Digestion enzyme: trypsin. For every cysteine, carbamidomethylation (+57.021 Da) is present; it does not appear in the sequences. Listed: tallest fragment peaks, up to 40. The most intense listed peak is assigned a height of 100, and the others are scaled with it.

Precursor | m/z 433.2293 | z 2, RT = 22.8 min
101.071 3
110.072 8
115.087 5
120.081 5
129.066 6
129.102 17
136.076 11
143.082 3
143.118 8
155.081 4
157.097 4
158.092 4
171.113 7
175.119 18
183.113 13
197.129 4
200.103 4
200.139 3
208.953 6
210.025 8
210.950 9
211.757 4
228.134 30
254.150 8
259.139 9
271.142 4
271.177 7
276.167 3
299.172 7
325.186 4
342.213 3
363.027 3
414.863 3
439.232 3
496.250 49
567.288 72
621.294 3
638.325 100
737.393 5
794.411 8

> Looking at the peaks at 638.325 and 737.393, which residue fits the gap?
Observed 99.068, residue mass 99.068, matched to valine (V).

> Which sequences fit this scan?
QVAASFSR (confidence 0.99)

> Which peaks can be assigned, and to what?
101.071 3 a1+
110.072 8 unassigned
115.087 5 int. AA-CO
120.081 5 Imm-F
129.066 6 unassigned
129.102 17 unassigned
136.076 11 unassigned
143.082 3 int. AA
143.118 8 int. VA-CO
155.081 4 unassigned
157.097 4 unassigned
158.092 4 y1-NH3+
171.113 7 int. VA
175.119 18 y1+
183.113 13 unassigned
197.129 4 unassigned
200.103 4 unassigned
200.139 3 a2+
208.953 6 unassigned
210.025 8 unassigned
210.950 9 unassigned
211.757 4 unassigned
228.134 30 b2+
254.150 8 unassigned
259.139 9 unassigned
271.142 4 unassigned
271.177 7 a3+
276.167 3 unassigned
299.172 7 b3+
325.186 4 unassigned
342.213 3 unassigned
363.027 3 unassigned
414.863 3 unassigned
439.232 3 b5-H2O+
496.250 49 y4+
567.288 72 y5+
621.294 3 y6-NH3+
638.325 100 y6+
737.393 5 y7+
794.411 8 unassigned

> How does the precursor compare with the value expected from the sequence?
The deviation from the calculated m/z of 433.2300 is -1.5 ppm.